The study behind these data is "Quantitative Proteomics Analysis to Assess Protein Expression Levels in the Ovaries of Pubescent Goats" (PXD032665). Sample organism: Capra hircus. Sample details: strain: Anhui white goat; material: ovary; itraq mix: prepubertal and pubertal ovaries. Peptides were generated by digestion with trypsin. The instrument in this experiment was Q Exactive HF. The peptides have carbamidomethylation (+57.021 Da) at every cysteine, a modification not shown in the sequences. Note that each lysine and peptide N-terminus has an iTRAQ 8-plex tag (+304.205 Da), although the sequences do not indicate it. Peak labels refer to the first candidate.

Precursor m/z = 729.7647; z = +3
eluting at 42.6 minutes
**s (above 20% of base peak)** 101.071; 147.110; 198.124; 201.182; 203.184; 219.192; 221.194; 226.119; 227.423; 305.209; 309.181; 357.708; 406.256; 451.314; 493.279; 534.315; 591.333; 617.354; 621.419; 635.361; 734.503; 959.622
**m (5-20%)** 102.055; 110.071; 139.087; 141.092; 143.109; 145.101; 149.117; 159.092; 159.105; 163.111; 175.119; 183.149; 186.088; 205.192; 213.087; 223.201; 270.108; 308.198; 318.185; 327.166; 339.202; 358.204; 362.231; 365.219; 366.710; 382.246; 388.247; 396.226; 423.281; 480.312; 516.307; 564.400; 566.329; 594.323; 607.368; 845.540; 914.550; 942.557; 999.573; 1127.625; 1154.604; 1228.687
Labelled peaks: 101.071 (immonium Q); 186.088 (internal GQ); 198.124 (internal PQ-CO); 226.119 (internal PQ); 305.209 (tag ion); 327.166 (internal QTP); 339.202 (internal PQL); 406.256 (b1+); 451.314 (y1+); 480.312 (y6++); 516.307 (b2-H2O+); 534.315 (b2+); 564.400 (y2+); 594.323 (internal PPLGQT); 607.368 (a3+); 617.354 (b3-H2O+); 621.419 (y3+); 635.361 (b3+); 734.503 (y4+); 845.540 (y5-NH3+); 914.550 (a6+); 942.557 (b6+); 959.622 (y6+); 999.573 (b7+); 1127.625 (b8+); 1228.687 (b9+)
Proposed peptides: {"TQTPPLGQTPQLGLK": "confident"}
Mods: only the fixed ones
Chemical formula: C84[13C]14H167N25[15N]2O28
Cleavages seen: 11 of 14
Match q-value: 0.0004
Neutral mass: 2186.272 Da
Order not shown by the fragments: P4-L6, P10-Q11